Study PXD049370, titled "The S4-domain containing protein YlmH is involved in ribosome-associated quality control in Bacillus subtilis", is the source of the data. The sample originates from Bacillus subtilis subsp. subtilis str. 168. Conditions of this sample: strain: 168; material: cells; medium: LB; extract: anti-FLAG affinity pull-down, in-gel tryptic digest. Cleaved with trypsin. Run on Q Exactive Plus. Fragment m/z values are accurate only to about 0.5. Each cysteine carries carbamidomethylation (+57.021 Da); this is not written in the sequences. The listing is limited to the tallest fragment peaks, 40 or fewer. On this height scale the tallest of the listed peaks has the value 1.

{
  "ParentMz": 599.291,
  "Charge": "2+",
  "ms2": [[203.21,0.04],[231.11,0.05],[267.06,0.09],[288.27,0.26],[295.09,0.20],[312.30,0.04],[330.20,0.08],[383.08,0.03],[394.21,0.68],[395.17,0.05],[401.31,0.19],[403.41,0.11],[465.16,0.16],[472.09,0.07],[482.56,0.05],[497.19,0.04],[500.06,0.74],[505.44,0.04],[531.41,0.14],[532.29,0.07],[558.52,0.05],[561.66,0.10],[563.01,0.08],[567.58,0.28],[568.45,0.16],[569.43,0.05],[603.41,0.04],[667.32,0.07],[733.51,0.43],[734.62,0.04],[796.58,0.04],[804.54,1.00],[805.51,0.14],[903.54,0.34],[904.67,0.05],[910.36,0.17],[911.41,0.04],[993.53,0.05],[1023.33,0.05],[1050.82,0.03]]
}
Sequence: M[Oxidation]FVAMAQDIR
How sure: 0.99
Mods: oxidation on M1
Molecular formula: C51H84N14O15S2
Explained intensity: 64%
Backbone bonds with an ion: 7 of 9
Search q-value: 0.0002
Source protein: GTP pyrophosphokinase (relA, O54408)
Protein positions: 127-136
Assignments: y7 804.54, b3 394.21, y6 733.51, y8 903.54, y2 288.27, b2 295.09, b8 910.36, b4 465.16, y4 531.41, y7 isotope 805.51, y3 403.41, a2 267.06, b6 667.32, y4 isotope 532.29, b9 1023.33, y8 isotope 904.67, b3 isotope 395.17, y6 isotope 734.62, b8 isotope 911.41